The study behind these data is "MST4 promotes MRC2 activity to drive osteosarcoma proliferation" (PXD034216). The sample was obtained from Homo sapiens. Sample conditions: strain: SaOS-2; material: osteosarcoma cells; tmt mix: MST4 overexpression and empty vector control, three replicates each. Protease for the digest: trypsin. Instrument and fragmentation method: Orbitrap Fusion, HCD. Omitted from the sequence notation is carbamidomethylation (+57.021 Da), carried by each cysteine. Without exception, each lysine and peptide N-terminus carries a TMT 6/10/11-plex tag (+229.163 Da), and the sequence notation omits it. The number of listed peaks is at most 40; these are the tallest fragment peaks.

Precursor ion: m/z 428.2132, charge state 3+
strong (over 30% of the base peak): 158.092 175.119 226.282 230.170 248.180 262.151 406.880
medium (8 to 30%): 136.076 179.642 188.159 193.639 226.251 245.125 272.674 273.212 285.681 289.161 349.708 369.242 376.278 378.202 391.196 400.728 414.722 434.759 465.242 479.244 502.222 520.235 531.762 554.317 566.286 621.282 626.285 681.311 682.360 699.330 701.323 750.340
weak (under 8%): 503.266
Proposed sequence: RM(ox)ETEESR
How sure: 99%
Formula: C47[13C]4H88N15[15N]O20S | Calculated mass: 1281.6186 Da | Mass error: -0.6 ppm | Cleavages seen: 6 of 7 | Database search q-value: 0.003 | Protein: GTP-binding protein 4 (GTPBP4, Q9BZE4) | Protein's organism: Homo sapiens | Order not fixed by the main ion series: M2-E3
Identified fragments: 175.119 (y1); 262.151 (y2); 391.196 (y3); 520.235 (y4); 621.282 (y5); 193.639 (b1^2); 158.092 (y1-NH3); 245.125 (y2-NH3); 502.222 (y4-H2O); 406.880 (p-CH4SO^3); 230.170 (tag ion)